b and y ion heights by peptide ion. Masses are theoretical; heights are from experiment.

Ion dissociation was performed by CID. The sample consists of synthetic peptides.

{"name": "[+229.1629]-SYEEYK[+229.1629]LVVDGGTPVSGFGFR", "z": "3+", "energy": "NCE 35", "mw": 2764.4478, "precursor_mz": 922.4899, "peaks": {"901.414": [999, "b5"], "842.964": [709, "b10^2+"], "1081.542": [559, "y11"], "735.916": [320, "b8^2+"], "686.382": [280, "b7^2+"], "1295.638": [280, "y13"], "785.450": [260, "b9^2+"], "866.452": [190, "y8"], "629.840": [170, "b6^2+"], "1196.569": [160, "y12"], "1024.521": [140, "y10"], "950.509": [120, "b13^2+"], "1048.569": [100, "b15^2+"], "871.474": [90, "b11^2+"], "738.351": [80, "b4"], "899.985": [80, "b12^2+"], "1014.559": [80, "y17^2+"], "1394.706": [70, "y14"], "670.331": [50, "y6"], "609.308": [40, "b3"], "541.275": [30, "y11^2+"], "967.500": [30, "y9"], "1120.596": [30, "b17^2+"], "1143.602": [30, "y19^2+"], "1222.641": [30, "b19^2+"], "1258.672": [30, "b6"], "385.203": [20, "y7^2+"], "583.299": [20, "y5"], "769.399": [20, "y7"], "933.028": [20, "y16^2+"], "1079.081": [20, "y18^2+"], "1092.085": [20, "b16^2+"], "1371.756": [20, "b7"], "1507.790": [20, "y15"], "1684.920": [20, "b10"], "317.202": [10, "b1"], "480.266": [10, "b2"], "526.277": [10, "y4"], "999.035": [10, "b14^2+"], "1194.130": [10, "b18^2+"], "1225.134": [10, "y20^2+"]}}

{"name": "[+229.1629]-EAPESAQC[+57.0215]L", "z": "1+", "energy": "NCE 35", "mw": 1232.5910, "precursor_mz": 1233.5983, "peaks": {"942.473": [999, "b7"], "804.356": [639, "y7"], "1102.504": [629, "b8"], "814.414": [589, "b6"], "656.345": [529, "b4"], "743.377": [440, "b5"], "875.393": [430, "y8"], "430.250": [370, "b2"], "359.213": [120, "b1"], "527.303": [50, "b3"], "578.260": [30, "y5"], "420.191": [20, "y3"]}}

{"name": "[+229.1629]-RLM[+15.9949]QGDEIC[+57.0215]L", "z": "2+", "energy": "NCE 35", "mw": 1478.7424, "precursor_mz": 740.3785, "peaks": {"473.753": [999, "b6^2+"], "674.831": [999, "b9^2+"], "538.274": [571, "b7^2+"], "594.816": [428, "b8^2+"], "292.133": [285, "y2"], "946.498": [285, "b6"], "1188.624": [285, "b8"], "1075.540": [143, "b7"]}}

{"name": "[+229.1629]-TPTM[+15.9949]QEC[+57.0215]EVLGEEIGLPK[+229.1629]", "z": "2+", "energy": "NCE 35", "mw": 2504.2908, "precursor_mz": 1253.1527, "peaks": {"1222.528": [999, "b8"], "473.328": [579, "y2"], "1071.625": [190, "y8"], "643.434": [180, "y4"], "1184.709": [140, "y9"], "885.561": [100, "y6"], "756.518": [90, "y5"], "1321.597": [90, "b9"], "1434.681": [90, "b10"], "1862.871": [70, "b14"], "1283.777": [60, "y10"], "1014.603": [50, "y7"], "1749.787": [50, "b13"], "933.455": [40, "b6"], "1412.820": [40, "y11"], "1572.850": [40, "y12"], "1620.745": [40, "b12"], "1919.893": [40, "b15"], "376.276": [30, "y1"], "586.413": [30, "y3"], "1088.047": [30, "y17^2+"], "1093.486": [30, "b7"], "529.318": [20, "b3"], "1701.893": [20, "y13"], "676.354": [10, "b4"], "1491.702": [10, "b11"]}}

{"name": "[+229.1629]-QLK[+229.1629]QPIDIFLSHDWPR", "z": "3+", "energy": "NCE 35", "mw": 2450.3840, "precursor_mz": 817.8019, "peaks": {"641.400": [999, "b7^2+"], "997.577": [849, "b13^2+"], "458.251": [330, "y3"], "771.476": [270, "b9^2+"], "797.369": [270, "y6"], "478.818": [240, "b4^2+"], "1170.605": [220, "y9"], "583.887": [160, "b6^2+"], "697.942": [160, "b8^2+"], "828.571": [110, "b3"], "1057.521": [100, "y8"], "871.534": [90, "b11^2+"], "910.453": [90, "y7"], "956.629": [90, "b4"], "1285.632": [80, "y10"], "527.345": [70, "b5^2+"], "710.337": [70, "y5"], "828.018": [70, "b10^2+"], "358.229": [60, "b1"], "414.789": [60, "b3^2+"], "1047.589": [60, "y15^2+"], "1139.143": [60, "b15^2+"], "1281.793": [60, "b7"], "748.388": [50, "y12^2+"], "1495.769": [50, "y12"], "573.278": [40, "y4"], "1090.617": [40, "b14^2+"], "471.313": [30, "b2"], "991.047": [30, "y14^2+"], "272.172": [20, "y2"], "455.730": [20, "y7^2+"], "529.264": [20, "y8^2+"], "585.806": [20, "y9^2+"], "643.320": [20, "y10^2+"], "699.862": [20, "y11^2+"], "940.064": [20, "b12^2+"], "1166.766": [20, "b6"], "1394.877": [20, "b8"], "1053.682": [10, "b5"]}}

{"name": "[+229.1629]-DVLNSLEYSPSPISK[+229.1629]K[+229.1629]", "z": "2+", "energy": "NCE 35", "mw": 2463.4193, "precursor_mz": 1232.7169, "peaks": {"1214.787": [999, "y7"], "1000.551": [369, "b7"], "1301.819": [348, "y8"], "1464.883": [315, "y9"], "1060.622": [228, "y15^2+"], "1163.615": [217, "b8"], "1250.647": [206, "b9"], "1030.703": [174, "y5"], "820.566": [141, "y3"], "671.393": [130, "b4"], "871.509": [109, "b6"], "1117.734": [109, "y6"], "1707.009": [109, "y11"], "376.276": [98, "y1"], "1045.083": [98, "b15^2+"], "897.524": [87, "y12^2+"], "1644.868": [87, "b13"], "854.008": [76, "y11^2+"], "1593.925": [76, "y10"], "1794.041": [76, "y12"], "1908.084": [65, "y13"], "444.266": [54, "b2"], "733.534": [43, "y2"], "557.350": [33, "b3"], "758.425": [33, "b5"], "651.413": [22, "y8^2+"], "954.546": [22, "y13^2+"], "1011.088": [22, "y14^2+"], "797.466": [11, "y10^2+"], "1347.699": [11, "b10"], "1434.731": [11, "b11"]}}

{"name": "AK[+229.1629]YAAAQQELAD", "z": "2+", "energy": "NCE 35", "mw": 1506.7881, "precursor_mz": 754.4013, "peaks": {"687.883": [999, "b11^2+"], "652.364": [709, "b10^2+"], "595.822": [230, "b9^2+"], "734.440": [110, "b5"], "933.536": [110, "b7"], "805.477": [100, "b6"], "575.267": [70, "y5"], "663.403": [70, "b4"], "531.301": [60, "b8^2+"], "1061.594": [60, "b8"], "592.366": [50, "b3"], "916.437": [50, "y9"], "703.326": [40, "y6"], "1190.637": [40, "b9"], "429.302": [30, "b2"], "467.271": [30, "b7^2+"], "718.883": [30, "y11^2+"], "845.400": [30, "y8"], "447.209": [20, "y4"], "774.363": [20, "y7"], "1079.500": [20, "y10"], "1303.721": [10, "b10"]}}

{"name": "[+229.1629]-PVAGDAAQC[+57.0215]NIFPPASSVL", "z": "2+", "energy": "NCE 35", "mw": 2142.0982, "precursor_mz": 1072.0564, "peaks": {"670.377": [999, "y7"], "1473.736": [969, "b12"], "1474.736": [889, "y14"], "1326.667": [320, "b11"], "817.445": [280, "y8"], "939.510": [100, "b8"], "1044.572": [80, "y10"], "811.451": [70, "b7"], "1099.540": [50, "b9"], "669.377": [40, "b5"], "1204.603": [40, "y11"], "426.291": [30, "b2"], "573.324": [30, "y6"], "740.414": [30, "b6"], "930.529": [30, "y9"], "1332.662": [30, "y12"], "1738.878": [30, "b15"], "1213.583": [20, "b10"], "1403.699": [20, "y13"], "1717.821": [20, "y17"], "405.234": [10, "y4"], "497.328": [10, "b3"]}}

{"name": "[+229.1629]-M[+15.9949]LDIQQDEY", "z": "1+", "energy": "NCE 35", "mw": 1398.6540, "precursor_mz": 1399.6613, "peaks": {"1089.545": [999, "b7"], "1218.587": [809, "b8"], "910.379": [390, "y7"], "605.317": [360, "b3"], "974.518": [300, "b6"], "718.401": [290, "b4"], "846.459": [290, "b5"], "490.290": [50, "b2"], "426.151": [40, "y3"], "1023.463": [30, "y8"], "795.352": [10, "y6"]}}

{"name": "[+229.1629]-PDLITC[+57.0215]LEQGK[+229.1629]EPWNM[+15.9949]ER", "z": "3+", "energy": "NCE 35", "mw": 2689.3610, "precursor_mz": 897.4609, "peaks": {"922.005": [999, "b12^2+"], "1125.066": [666, "y16^2+"], "442.250": [500, "b2"], "848.372": [500, "y6"], "1258.632": [333, "b17^2+"], "760.380": [166, "y10^2+"], "1171.623": [166, "b8"]}}

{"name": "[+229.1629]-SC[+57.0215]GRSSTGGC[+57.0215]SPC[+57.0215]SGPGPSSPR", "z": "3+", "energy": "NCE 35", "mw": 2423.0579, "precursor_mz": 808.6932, "peaks": {"754.384": [999, "y8"], "1098.500": [999, "y11"], "777.388": [864, "b5"], "792.332": [864, "b13^2+"], "663.790": [692, "b11^2+"], "864.419": [672, "b6"], "941.396": [596, "b17^2+"], "697.363": [577, "y7"], "1033.438": [557, "b19^2+"], "1076.954": [480, "b20^2+"], "1125.480": [423, "b21^2+"], "620.274": [384, "b10^2+"], "835.848": [384, "b14^2+"], "841.416": [384, "y9"], "549.753": [327, "y11^2+"], "1054.439": [269, "y21^2+"], "540.259": [250, "b9^2+"], "701.796": [250, "y14^2+"], "543.289": [211, "y5"], "673.285": [211, "y13^2+"], "600.310": [192, "y6"], "1185.532": [192, "y12"], "712.316": [154, "b12^2+"], "730.306": [154, "y15^2+"], "974.423": [154, "y20^2+"], "1001.447": [154, "y10"], "272.172": [135, "y2"], "780.830": [135, "y16^2+"], "1079.510": [115, "b9"], "483.237": [96, "b7^2+"], "593.269": [96, "y12^2+"], "912.885": [96, "b16^2+"], "1326.573": [96, "b11"], "377.696": [77, "y8^2+"], "477.233": [77, "b2"], "824.346": [77, "y17^2+"], "359.204": [58, "y3"], "446.236": [58, "y4"], "690.355": [58, "b4"], "1239.541": [58, "b10"], "1345.562": [58, "y13"], "1459.605": [58, "y15"], "1734.717": [58, "y18"], "317.202": [38, "b1"], "345.681": [38, "b4^2+"], "349.185": [38, "y7^2+"], "432.713": [38, "b6^2+"], "501.227": [38, "y10^2+"], "511.748": [38, "b8^2+"], "534.254": [38, "b3"], "965.467": [38, "b7"], "1727.710": [38, "b15"], "945.913": [19, "y19^2+"], "989.922": [19, "b18^2+"], "1670.688": [19, "b14"]}}

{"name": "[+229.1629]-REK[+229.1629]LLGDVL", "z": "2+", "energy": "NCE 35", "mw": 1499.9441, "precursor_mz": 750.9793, "peaks": {"635.898": [999, "b7^2+"], "685.432": [180, "b8^2+"], "549.874": [60, "b5^2+"], "578.384": [50, "b6^2+"], "986.645": [30, "y7"], "386.271": [20, "b1"], "493.332": [20, "b4^2+"], "515.314": [20, "b2"], "1115.687": [20, "y8"]}}

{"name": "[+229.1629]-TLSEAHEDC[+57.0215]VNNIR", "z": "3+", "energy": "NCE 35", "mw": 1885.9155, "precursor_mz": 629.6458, "peaks": {"614.280": [999, "y10^2+"], "731.414": [874, "b5"], "660.377": [791, "b4"], "499.261": [666, "b7^2+"], "556.775": [666, "b8^2+"], "890.415": [624, "y7"], "1019.457": [583, "y8"], "434.740": [416, "b6^2+"], "578.762": [333, "y9^2+"], "775.388": [333, "y6"], "516.289": [250, "y4"], "856.909": [250, "b13^2+"], "615.357": [208, "y5"], "800.367": [166, "b12^2+"], "636.790": [125, "b9^2+"], "686.324": [125, "b10^2+"], "743.346": [125, "b11^2+"], "402.246": [83, "y3"], "531.334": [83, "b3"], "444.302": [42, "b2"], "868.473": [42, "b6"]}}

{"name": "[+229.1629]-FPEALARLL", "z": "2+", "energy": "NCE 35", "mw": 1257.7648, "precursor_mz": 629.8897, "peaks": {"882.541": [999, "y8"], "507.800": [430, "b7^2+"], "377.239": [350, "b1"], "656.445": [260, "y6"], "603.334": [200, "b3"], "674.371": [150, "b4"], "787.455": [140, "b5"], "564.342": [90, "b8^2+"], "858.492": [80, "b6"], "585.408": [30, "y5"], "785.488": [30, "y7"], "472.324": [20, "y4"], "401.287": [10, "y3"]}}